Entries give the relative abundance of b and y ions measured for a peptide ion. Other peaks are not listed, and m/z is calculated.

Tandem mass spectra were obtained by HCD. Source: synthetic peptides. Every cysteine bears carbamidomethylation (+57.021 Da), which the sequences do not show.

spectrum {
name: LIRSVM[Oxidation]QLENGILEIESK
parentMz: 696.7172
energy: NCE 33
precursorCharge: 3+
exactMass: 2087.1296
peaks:
147.113:51.9 y1
227.175:34.7 b2
234.145:43.6 y2
358.710:18.8 b6 2+
363.187:28.3 y3
383.277:6.8 b3
422.739:34.5 b7 2+
476.271:43.8 y4
479.281:15.8 b8 2+
569.377:21.8 b5
605.314:65.3 y5
629.335:26.8 b11 2+
716.412:57.8 b6
718.398:100.0 y6
831.482:16.2 y7
844.471:99.3 b7
888.504:46.2 y8
931.488:8.5 y16 2+
957.555:23.2 b8
971.519:7.3 b17 2+
1002.547:56.0 y9
1086.598:15.3 b9
1131.589:34.3 y10
1257.662:17.1 b11
}

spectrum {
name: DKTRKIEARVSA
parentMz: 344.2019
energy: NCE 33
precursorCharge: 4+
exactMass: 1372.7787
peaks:
177.087:19.1 y2
244.129:5.3 b2
251.143:2.9 b4 2+
291.171:1.6 b7 3+
315.190:12.7 b5 2+
366.884:100.0 b9 3+
371.732:8.2 b6 2+
377.560:6.7 y10 3+
399.907:10.5 b10 3+
420.258:7.7 y11 3+
428.918:18.5 b11 3+
432.257:10.8 y4
436.253:4.3 b7 2+
471.772:4.2 b8 2+
501.278:2.7 b4
503.294:20.2 y5
549.823:14.6 b9 2+
565.836:5.4 y10 2+
629.373:8.4 b5
632.336:5.2 y6
}

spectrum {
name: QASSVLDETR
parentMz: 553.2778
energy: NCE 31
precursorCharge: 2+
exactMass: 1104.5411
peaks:
175.119:23.9 y1
200.103:24.5 b2
276.167:21.9 y2
287.135:22.5 b3
366.698:5.9 y6 2+
405.209:20.9 y3
473.235:4.2 b5
520.236:49.0 y4
633.320:100.0 y5
732.389:41.9 y6
819.421:24.8 y7
906.453:63.9 y8
977.490:12.3 y9
}

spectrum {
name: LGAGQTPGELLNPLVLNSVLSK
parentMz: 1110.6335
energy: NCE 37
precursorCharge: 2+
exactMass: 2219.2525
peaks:
147.113:22.5 y1
171.113:42.4 b2
234.145:53.3 y2
242.150:33.4 b3
299.171:23.5 b4
347.229:59.7 y3
427.230:23.2 b5
446.297:17.4 y4
528.278:27.9 b6
533.329:35.8 y5
625.330:32.6 b7
647.372:51.2 y6
705.440:17.6 y13 2+
760.456:80.3 y7
811.394:10.7 b9
859.525:31.8 y8
924.479:8.4 b10
972.609:5.9 y9
1037.563:10.0 b11
1069.662:100.0 y10
1151.605:14.4 b12
1183.704:28.1 y11
1248.658:5.4 b13
1296.789:19.8 y12
1409.873:7.4 y13
1538.915:3.5 y14
1692.990:22.5 y16
}

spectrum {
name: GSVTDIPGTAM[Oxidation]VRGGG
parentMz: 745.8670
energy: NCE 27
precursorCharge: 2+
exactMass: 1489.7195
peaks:
244.129:1.2 b3
345.177:3.4 b4
346.183:1.5 y4
445.252:0.8 y5
459.727:12.1 y10 2+
460.204:12.1 b5
516.269:3.1 y11 2+
573.288:15.8 b6
592.287:1.3 y6
624.306:2.3 y13 2+
663.324:2.2 y7
670.341:0.3 b7
673.840:0.2 y14 2+
717.356:0.3 y15 2+
727.362:0.7 b8
764.372:1.2 y8
821.393:4.0 y9
828.410:0.8 b9
918.446:100.0 y10
1031.530:5.2 y11
1145.551:0.2 b12
1146.557:4.1 y12
1247.605:2.6 y13
}

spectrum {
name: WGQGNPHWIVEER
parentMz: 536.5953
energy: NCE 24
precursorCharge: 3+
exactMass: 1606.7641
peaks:
175.119:3.2 y1
244.108:9.8 b2
266.640:0.8 y4 2+
304.162:9.9 y2
372.167:4.3 b3
389.175:1.5 b7 2+
416.222:1.0 y6 2+
433.204:5.3 y3
482.215:3.7 b8 2+
484.751:2.8 y7 2+
532.273:13.2 y4
533.277:22.0 y8 2+
538.757:1.2 b9 2+
543.231:1.2 b5
590.299:1.5 y9 2+
618.810:35.4 y10 2+
645.357:14.7 y5
652.812:1.3 b11 2+
682.839:21.0 y11 2+
711.350:100.0 y12 2+
831.436:18.3 y6
1065.548:5.0 y8
}

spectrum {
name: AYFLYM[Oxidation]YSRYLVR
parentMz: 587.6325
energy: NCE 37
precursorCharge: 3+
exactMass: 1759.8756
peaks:
175.119:100.0 y1
235.108:78.3 b2
274.187:22.8 y2
382.176:15.6 b3
478.769:27.2 y7 2+
550.335:16.7 y4
552.287:18.8 y8 2+
633.819:64.7 y9 2+
690.361:45.3 y10 2+
763.895:64.4 y11 2+
}

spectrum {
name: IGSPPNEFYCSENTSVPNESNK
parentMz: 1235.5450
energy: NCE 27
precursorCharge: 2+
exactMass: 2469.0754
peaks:
261.156:3.2 y2
348.188:6.6 y3
477.230:3.5 y4
566.293:2.0 b6
591.273:2.7 y5
688.326:100.0 y6
695.336:4.1 b7
787.394:7.0 y7
842.404:5.7 b8
874.427:7.6 y8
975.474:3.6 y9
1005.468:5.7 b9
1089.517:3.9 y10
1106.976:49.4 y19 2+
1150.492:5.6 y20 2+
1165.498:2.4 b10
1218.560:4.6 y11
1252.530:1.7 b11
1305.592:3.7 y12
1381.573:2.4 b12
1465.622:6.7 y13
1628.686:5.1 y14
1775.754:3.0 y15
1782.764:3.8 b16
}

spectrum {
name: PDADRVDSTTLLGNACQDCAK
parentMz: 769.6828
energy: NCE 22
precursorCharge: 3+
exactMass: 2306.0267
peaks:
147.113:20.6 y1
213.087:6.6 b2
218.150:24.8 y2
426.671:9.6 y7 2+
493.208:11.6 y4
512.203:23.3 y9 2+
529.741:58.5 b10 2+
555.252:18.5 b5
568.745:28.6 y10 2+
586.283:100.0 b11 2+
621.266:13.8 y5
625.287:22.1 y11 2+
642.825:54.2 b12 2+
671.336:22.0 b13 2+
728.357:23.7 b14 2+
763.876:27.2 b15 2+
781.297:49.9 y6
852.334:25.5 y7
966.377:29.9 y8
1023.398:97.9 y9
1047.981:17.3 y19 2+
1058.475:14.9 b10
1136.482:28.6 y10
1171.559:25.7 b11
1284.643:15.6 b12
}

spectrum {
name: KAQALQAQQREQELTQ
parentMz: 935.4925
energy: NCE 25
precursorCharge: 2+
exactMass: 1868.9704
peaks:
147.076:5.0 y1
200.139:2.0 b2
248.124:10.7 y2
328.198:5.1 b3
361.208:2.4 y3
399.235:5.0 b4
490.251:3.5 y4
512.319:11.7 b5
618.309:2.8 y5
626.841:1.6 b11 2+
640.378:7.8 b6
690.871:11.1 b12 2+
711.415:5.5 b7
755.392:36.9 b13 2+
811.934:74.4 b14 2+
835.926:4.8 y14 2+
839.473:5.6 b8
862.458:100.0 b15 2+
871.445:10.3 y15 2+
903.453:7.5 y7
967.532:5.0 b9
1031.512:5.4 y8
1123.633:2.7 b10
1159.570:6.6 y9
1230.607:9.1 y10
1252.676:2.9 b11
1358.666:6.4 y11
1380.734:1.9 b12
1471.750:1.5 y12
}

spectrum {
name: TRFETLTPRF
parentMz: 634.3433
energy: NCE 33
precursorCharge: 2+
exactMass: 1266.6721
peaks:
166.086:30.3 y1
258.156:28.0 b2
322.187:5.6 y2
419.240:33.6 y3
520.288:25.6 y4
534.267:36.0 b4
551.804:80.1 b9 2+
583.819:21.9 y9 2+
633.372:28.9 y5
635.315:22.7 b5
734.420:59.0 y6
748.399:32.5 b6
849.446:78.1 b7
863.462:55.4 y7
1010.531:100.0 y8
}

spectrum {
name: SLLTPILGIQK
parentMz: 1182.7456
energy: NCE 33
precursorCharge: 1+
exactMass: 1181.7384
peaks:
201.123:18.1 b2
275.171:14.1 y2
314.207:20.0 b3
388.255:10.2 y3
415.255:24.7 b4
445.277:50.5 y4
558.361:68.9 y5
625.392:11.6 b6
768.498:100.0 y7
795.497:10.9 b8
869.545:12.0 y8
908.582:7.2 b9
}